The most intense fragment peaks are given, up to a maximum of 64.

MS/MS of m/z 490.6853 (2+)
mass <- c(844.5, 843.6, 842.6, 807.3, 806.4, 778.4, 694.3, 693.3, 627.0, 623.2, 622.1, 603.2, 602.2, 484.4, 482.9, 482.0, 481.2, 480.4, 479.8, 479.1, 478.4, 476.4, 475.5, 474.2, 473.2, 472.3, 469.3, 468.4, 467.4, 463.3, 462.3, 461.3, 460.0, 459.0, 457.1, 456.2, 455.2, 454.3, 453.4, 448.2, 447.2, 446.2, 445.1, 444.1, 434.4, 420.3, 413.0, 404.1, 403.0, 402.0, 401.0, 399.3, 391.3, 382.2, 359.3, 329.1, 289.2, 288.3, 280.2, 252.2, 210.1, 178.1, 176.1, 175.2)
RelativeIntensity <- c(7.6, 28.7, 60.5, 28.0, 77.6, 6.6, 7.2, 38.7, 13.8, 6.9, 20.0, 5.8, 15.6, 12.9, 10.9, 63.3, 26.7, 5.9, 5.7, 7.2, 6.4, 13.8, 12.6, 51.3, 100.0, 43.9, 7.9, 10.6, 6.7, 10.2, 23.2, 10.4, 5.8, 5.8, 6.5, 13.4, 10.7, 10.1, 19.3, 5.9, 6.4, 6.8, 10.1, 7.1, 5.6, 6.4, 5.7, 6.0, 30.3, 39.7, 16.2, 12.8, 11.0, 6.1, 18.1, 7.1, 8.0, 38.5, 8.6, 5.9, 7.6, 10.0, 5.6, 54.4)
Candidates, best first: {"M[+15.9949]YC[+47.9847]C[+57.0215]ALR": "85%", "other": "15%"}
Calculated mass: 979.3562 Da
Precursor error: -0.1 ppm
Backbone bonds with an ion: 4 of 6
Measured neutral mass: 979.356 Da
Assignments:
| m/z | ion |
|---|---|
| 175.2 | y1 |
| 288.3 | y2 |
| 359.3 | y3 |
| 444.1 | b3-H2O |
| 462.3 | b3 |
| 482.0 | p-H2O^2 |
| 622.1 | b4 |
| 623.2 | b4 13C |
| 693.3 | b5 |
| 694.3 | b5 13C |
| 778.4 | a6 |
| 806.4 | b6 |
| 807.3 | b6 13C |

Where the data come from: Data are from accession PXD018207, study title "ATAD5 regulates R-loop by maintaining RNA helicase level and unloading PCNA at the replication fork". Sample: Homo sapiens. Recorded for this sample: strain: HEK293T; material: nuclear extract; extract: Strep-Tactin pull-down. Enzyme used for proteolysis: trypsin. Peptides were fragmented with CID and the spectra were recorded on Orbitrap Fusion Lumos. MS2 resolution: low (0.5 m/z tolerance).